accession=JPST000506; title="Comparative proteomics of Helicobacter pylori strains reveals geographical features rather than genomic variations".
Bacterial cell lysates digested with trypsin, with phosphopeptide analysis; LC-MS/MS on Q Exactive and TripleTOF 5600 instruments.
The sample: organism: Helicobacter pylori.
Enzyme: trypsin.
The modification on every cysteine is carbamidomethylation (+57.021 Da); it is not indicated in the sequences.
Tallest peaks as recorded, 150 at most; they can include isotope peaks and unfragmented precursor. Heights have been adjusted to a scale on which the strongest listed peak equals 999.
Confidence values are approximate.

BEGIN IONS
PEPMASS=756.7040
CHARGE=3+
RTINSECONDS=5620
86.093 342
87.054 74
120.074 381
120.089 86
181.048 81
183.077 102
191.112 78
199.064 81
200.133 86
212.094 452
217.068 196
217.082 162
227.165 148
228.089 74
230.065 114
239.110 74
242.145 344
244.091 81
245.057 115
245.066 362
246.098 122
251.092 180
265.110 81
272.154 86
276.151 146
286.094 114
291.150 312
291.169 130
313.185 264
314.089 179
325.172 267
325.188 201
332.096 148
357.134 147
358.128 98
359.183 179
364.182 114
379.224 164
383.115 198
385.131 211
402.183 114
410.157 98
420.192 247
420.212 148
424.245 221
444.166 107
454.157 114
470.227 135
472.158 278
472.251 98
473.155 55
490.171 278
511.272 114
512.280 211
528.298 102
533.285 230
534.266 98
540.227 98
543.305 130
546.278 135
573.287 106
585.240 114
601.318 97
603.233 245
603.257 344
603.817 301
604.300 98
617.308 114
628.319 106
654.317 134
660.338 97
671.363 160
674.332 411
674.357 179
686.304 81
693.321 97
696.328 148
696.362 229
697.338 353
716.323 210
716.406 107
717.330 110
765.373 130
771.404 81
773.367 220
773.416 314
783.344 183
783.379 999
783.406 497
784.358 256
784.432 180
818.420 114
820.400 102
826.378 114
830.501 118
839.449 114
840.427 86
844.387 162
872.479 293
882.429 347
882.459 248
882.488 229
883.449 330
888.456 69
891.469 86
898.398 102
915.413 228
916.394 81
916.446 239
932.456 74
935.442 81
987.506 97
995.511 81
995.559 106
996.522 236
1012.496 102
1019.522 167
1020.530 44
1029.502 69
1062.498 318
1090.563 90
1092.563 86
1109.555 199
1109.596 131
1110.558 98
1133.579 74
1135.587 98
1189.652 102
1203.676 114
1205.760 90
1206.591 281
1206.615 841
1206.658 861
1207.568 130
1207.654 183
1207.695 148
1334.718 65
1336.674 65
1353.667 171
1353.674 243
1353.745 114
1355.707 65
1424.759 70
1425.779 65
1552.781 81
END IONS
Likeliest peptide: DESSAILQAFPNLVSYIEGSK
Estimated probability: 0.99
Chemical formula: C101H158N24O35
Calculated mass: 2267.1321 Da
Error: -18.5 ppm
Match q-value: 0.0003
Source protein: Bifunctional enzyme IspD/IspF (ispDF, A0AAE7ASN1)
Taxon: Helicobacter pylori
Measured neutral mass: 2267.090 Da
Order taken from the database: D1-A5, A9-F10, G19-K21
Fragment ions: 217.082 a2 | 291.169 y3 | 313.185 internal LQA | 325.188 internal PNL | 420.212 y4 | 472.158 b5-18 | 490.171 b5 | 533.285 y5 | 585.240 b6-18 | 603.257 b6 | 603.817 y11^2 | 674.357 internal PNLVSY | 696.362 y6 | 765.373 y7-18 | 783.379 y7 | 826.378 b8-18 | 882.459 y8 | 898.398 b9-17 | 995.559 y9 | 1062.498 b10 | 1092.563 y10-17 | 1109.596 y10 | 1206.658 y11 | 1207.654 y11 isotope | 1336.674 y12-17 | 1424.759 y13 | 1552.781 y14